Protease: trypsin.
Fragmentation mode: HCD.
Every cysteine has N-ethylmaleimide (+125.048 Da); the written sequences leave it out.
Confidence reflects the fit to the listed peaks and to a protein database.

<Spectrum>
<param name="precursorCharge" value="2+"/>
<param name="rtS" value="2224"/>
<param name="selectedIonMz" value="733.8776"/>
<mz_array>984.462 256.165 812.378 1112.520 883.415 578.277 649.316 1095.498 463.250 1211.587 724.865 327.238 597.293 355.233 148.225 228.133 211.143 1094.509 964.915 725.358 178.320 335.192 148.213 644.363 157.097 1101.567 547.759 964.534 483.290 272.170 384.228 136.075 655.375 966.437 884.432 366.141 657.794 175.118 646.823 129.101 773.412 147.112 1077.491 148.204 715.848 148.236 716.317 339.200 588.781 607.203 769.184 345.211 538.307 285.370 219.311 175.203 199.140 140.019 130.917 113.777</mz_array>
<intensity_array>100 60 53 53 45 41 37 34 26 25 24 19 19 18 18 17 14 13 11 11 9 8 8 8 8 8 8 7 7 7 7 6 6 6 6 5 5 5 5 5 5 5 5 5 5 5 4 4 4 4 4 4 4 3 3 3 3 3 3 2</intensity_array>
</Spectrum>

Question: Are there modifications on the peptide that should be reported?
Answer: Yes. The peptide carries the following: deamidation on N10.

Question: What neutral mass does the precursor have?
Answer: The calculation (m/z − 1.00728) × 2 returns 1465.741 Da.

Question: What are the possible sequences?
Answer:
  VGVVQTAYAN(+0.98)GASTK, probability 0.99

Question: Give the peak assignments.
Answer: {"a2": 129.101, "imm. Y": 136.075, "y1": 147.112, "b2": 157.097, "int VQ": 228.133, "b3": 256.165, "a4": 327.238, "y3": 335.192, "b4": 355.233, "y5": 463.250, "b5": 483.290, "y11-H2O 2+": 547.759, "y6": 578.277, "y12-H2O 2+": 597.293, "y13-H2O 2+": 646.823, "y7": 649.316, "b7": 655.375, "precursor-H2O 2+": 724.865, "precursor-NH3 2+": 725.358, "y8": 812.378, "y9": 883.415, "y10": 984.462, "y11-H2O": 1094.509, "y11-NH3": 1095.498, "y11": 1112.520, "y12": 1211.587}

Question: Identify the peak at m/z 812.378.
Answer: Assignment for m/z 812.378: y8, i.e. the last 8 residues (YANGASTK), charge 1+.